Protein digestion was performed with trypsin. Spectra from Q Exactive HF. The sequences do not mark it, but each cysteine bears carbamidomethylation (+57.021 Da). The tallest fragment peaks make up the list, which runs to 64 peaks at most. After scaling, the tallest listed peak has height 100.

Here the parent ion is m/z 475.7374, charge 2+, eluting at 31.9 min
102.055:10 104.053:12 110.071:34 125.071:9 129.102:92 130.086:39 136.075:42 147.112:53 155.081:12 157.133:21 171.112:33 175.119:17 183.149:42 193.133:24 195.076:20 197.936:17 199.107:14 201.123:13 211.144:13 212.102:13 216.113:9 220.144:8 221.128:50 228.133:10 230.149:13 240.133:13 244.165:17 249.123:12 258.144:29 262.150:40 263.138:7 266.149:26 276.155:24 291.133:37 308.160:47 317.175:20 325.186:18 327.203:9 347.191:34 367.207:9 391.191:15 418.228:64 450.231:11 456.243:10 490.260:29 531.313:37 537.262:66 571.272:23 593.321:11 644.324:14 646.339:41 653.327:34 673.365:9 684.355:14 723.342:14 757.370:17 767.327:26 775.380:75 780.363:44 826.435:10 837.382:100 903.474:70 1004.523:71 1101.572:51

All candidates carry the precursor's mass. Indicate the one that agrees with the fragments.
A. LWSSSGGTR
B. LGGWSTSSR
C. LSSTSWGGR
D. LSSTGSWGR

Best fit: B
Ion matches (b and y): 2 for A, 9 for B, 3 for C and 3 for D.

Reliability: 99%
Assigned peaks: 171.11 (b2) | 175.12 (y1) | 228.13 (b3) | 262.15 (y2) | 450.23 (y4) | 537.26 (y5) | 723.34 (y6) | 780.36 (y7) | 837.38 (y8)
Likely also present: NPLPTKEDIAAEK [z=3] - 147.11 (y1) | 212.10 (b2) | 276.16 (y2) | 325.19 (b3) | 347.19 (y3) | 418.23 (y4) | 531.31 (y5) | 646.34 (y6) | 775.38 (y7) | 903.47 (y8) | 1004.52 (y9) | 1101.57 (y10)